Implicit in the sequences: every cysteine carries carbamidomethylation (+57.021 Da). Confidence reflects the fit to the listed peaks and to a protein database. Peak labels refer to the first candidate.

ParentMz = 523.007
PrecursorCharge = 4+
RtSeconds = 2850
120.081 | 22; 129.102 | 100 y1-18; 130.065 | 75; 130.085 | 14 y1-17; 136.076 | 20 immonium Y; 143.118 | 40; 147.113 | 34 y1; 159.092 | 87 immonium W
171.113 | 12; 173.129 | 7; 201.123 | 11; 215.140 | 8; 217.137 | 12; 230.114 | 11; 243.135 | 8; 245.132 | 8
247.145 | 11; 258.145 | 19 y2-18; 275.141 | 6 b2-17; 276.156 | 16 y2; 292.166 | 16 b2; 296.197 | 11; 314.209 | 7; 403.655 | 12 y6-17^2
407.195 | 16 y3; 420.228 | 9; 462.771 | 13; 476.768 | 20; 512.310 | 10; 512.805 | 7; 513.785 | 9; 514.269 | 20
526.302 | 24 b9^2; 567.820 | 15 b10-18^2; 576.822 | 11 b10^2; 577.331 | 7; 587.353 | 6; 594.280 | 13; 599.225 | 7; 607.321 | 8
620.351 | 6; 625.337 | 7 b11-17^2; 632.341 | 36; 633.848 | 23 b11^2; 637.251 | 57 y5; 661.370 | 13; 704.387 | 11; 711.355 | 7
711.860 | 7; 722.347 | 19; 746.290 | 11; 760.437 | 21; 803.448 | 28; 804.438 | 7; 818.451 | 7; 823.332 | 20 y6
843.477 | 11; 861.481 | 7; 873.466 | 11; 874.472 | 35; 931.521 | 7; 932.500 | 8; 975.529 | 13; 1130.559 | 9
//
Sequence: KYPIEHGIITNWDDMEK
Confidence in the match: firm, 99%
Modified residues: none
Calculated mass: 2087.9986 Da
Observed mass: 2087.999 Da
Termini: one end was not made by the enzyme
Residues whose order the peaks leave open: K1-Y2, P3-I9

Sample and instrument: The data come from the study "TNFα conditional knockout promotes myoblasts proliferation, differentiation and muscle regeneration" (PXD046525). Derived from Mus musculus. Conditions of this sample: material: primary myoblasts; genotype: floxed control (Tnf flox); time: 2 days differentiation; extract: cytoplasmic protein fraction. For digestion, trypsin was used. The spectra come from Orbitrap Exploris 480, and fragmentation was by HCD.